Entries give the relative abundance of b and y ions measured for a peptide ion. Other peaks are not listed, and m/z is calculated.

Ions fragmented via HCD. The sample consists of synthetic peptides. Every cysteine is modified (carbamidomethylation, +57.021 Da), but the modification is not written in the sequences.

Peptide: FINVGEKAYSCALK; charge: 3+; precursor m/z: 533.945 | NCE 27
[147.113,30] y1, [260.197,10] y2,
[261.160,100] b2, [375.203,50] b3,
[470.750,20] y8^2+, [563.782,160] y10^2+,
[578.297,40] y5, [613.316,130] y11^2+,
[670.337,999] y12^2+, [726.879,190] y13^2+,
[741.360,50] y6, [812.397,70] y7,
[940.492,30] y8, [1126.556,40] y10

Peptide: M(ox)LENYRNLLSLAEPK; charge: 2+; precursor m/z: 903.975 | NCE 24
[147.113,30] y1, [244.166,999] y2,
[261.127,20] b2, [373.208,70] y3,
[444.245,60] y4, [557.329,30] y5,
[625.814,60] b10^2+, [644.361,70] y6,
[667.276,20] b5, [682.356,40] b11^2+,
[709.394,90] y12^2+, [717.874,110] b12^2+,
[757.445,20] y7, [782.395,70] b13^2+,
[1050.504,30] b8, [1163.588,80] b9,
[1250.620,50] b10, [1363.704,60] b11,
[1434.741,100] b12, [1563.784,739] b13

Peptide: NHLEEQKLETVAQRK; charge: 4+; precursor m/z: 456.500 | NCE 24
[147.113,30] y1, [216.140,20] y3^2+,
[251.658,300] y4^2+, [252.109,390] b2,
[301.193,80] y5^2+, [303.214,40] y2,
[315.522,30] y8^3+, [351.716,150] y6^2+,
[358.221,50] y9^3+, [365.193,110] b3,
[400.907,270] y10^3+, [408.207,30] b10^3+,
[416.238,100] y7^2+, [431.272,350] y3,
[443.921,110] y11^3+, [472.780,470] y8^2+,
[486.935,70] y12^3+, [494.236,180] b4,
[496.762,60] b8^2+, [502.310,999] y4,
[524.630,889] y13^3+, [536.827,230] y9^2+,
[559.629,60] b14^3+, [561.283,240] b9^2+,
[570.316,140] y14^3+, [600.857,30] y10^2+,
[601.378,100] y5, [611.807,549] b10^2+,
[623.278,290] b5, [661.341,80] b11^2+,
[665.378,80] y11^2+, [702.426,40] y6,
[729.899,40] y12^2+, [751.337,120] b6,
[879.432,10] b7

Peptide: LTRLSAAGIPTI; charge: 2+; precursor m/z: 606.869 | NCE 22
[233.150,20] y2, [330.202,999] y3,
[442.272,30] b9^2+, [490.798,30] b10^2+,
[541.322,30] b11^2+, [713.430,10] b7,
[770.452,20] b8, [883.536,440] b9

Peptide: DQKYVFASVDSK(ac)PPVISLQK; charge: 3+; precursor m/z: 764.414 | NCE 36
[147.113,100] y1, [244.093,100] b2,
[275.171,50] y2, [372.188,60] b3,
[388.255,50] y3, [392.750,110] y7^2+,
[441.276,270] y8^2+, [475.287,180] y4,
[535.251,150] b4, [588.372,190] y5,
[634.320,170] b5, [687.440,60] y6,
[781.388,70] b6, [784.493,300] y7,
[852.425,70] b7, [881.545,999] y8,
[939.457,30] b8, [1153.552,20] b10,
[1253.710,20] y11

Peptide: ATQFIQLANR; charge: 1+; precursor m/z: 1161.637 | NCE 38
[173.092,79] b2, [175.119,590] y1,
[289.162,136] y2, [301.151,999] b3,
[360.199,136] y3, [448.219,954] b4,
[473.283,159] y4, [561.303,261] b5,
[601.342,91] y5, [689.362,68] b6,
[714.426,91] y6, [802.446,45] b7,
[861.494,57] y7, [989.553,34] y8

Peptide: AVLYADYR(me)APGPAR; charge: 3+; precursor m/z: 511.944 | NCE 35
[171.113,240] b2, [175.119,130] y1,
[246.156,10] y2, [284.197,50] b3,
[451.254,999] y8^2+, [497.283,170] y5,
[508.767,70] y9^2+, [544.286,310] y10^2+,
[568.320,120] y6, [625.817,509] y11^2+,
[682.359,559] y12^2+

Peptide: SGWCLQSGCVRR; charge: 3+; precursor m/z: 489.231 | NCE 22
[145.061,50] b2, [324.174,10] y5^2+,
[331.140,100] b3, [367.690,40] y6^2+,
[431.719,160] y7^2+, [488.261,380] y8^2+,
[491.171,40] b4, [568.277,999] y9^2+,
[661.316,270] y10^2+, [689.827,120] y11^2+

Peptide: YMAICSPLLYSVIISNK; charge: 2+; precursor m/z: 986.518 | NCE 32
[147.113,90] y1, [261.156,80] y2,
[295.111,839] b2, [348.188,330] y3,
[366.148,999] b3, [461.272,250] y4,
[462.263,50] y8^2+, [479.232,100] b4,
[574.356,340] y5, [575.348,80] y10^2+,
[673.424,110] y6, [760.456,240] y7,
[923.520,290] y8, [1036.604,140] y9,
[1149.688,50] y10, [1246.741,440] y11,
[1333.773,250] y12, [1493.803,270] y13

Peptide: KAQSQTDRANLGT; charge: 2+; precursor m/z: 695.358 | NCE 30
[120.066,46] y1, [177.087,93] y2,
[200.139,267] b2, [290.171,70] y3,
[328.198,325] b3, [493.754,93] b9^2+,
[543.289,174] b5, [550.776,813] b10^2+,
[607.318,999] b11^2+, [631.352,290] y6,
[635.829,825] b12^2+, [746.379,139] y7,
[759.363,255] b7, [847.427,360] y8,
[975.485,267] y9, [986.501,81] b9,
[1062.517,836] y10, [1100.544,128] b10,
[1190.576,511] y11, [1261.613,813] y12